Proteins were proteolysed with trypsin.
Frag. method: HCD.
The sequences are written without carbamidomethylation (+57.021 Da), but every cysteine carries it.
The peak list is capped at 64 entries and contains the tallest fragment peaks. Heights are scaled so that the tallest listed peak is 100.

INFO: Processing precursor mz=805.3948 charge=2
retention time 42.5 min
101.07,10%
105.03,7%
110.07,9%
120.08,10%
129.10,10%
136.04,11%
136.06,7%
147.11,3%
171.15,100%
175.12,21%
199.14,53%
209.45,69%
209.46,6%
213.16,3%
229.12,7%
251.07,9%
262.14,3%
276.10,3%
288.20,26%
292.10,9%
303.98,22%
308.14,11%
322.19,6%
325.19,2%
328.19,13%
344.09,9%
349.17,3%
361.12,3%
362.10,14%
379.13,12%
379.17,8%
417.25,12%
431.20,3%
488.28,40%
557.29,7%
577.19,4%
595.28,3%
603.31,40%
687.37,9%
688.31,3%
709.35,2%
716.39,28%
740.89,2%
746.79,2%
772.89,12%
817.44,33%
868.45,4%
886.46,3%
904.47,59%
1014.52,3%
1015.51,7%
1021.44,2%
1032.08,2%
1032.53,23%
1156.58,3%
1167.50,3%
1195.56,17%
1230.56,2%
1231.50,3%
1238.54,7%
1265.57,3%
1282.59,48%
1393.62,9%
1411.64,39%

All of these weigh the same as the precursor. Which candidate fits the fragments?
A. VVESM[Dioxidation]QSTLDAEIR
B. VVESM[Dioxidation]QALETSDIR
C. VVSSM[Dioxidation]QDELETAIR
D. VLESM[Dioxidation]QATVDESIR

(A)
Series b and y, matched ions: 14 for A, 9 for B, 5 for C and 3 for D.

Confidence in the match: fairly confident, 90%
Interpreted peaks: a2 = 171.15, y8 = 904.47, b2 = 199.14, y11 = 1282.59, y4 = 488.28, y5 = 603.31, y12 = 1411.64, y7 = 817.44, y6 = 716.39, y2 = 288.20, y9 = 1032.53, y1 = 175.12, y10 = 1195.56, b3 = 328.19, y3 = 417.25, internal SM[Dioxidation]Q = 379.13, imm Q = 101.07, internal SM[Dioxidation] = 251.07, internal M[Dioxidation]Q = 292.10, y12-H2O = 1393.62, y9-NH3 = 1015.51, internal VE = 229.12, y8-H2O = 886.46, internal SM[Dioxidation]Q-H2O = 361.12, y11-NH3 = 1265.57, y9-H2O = 1014.52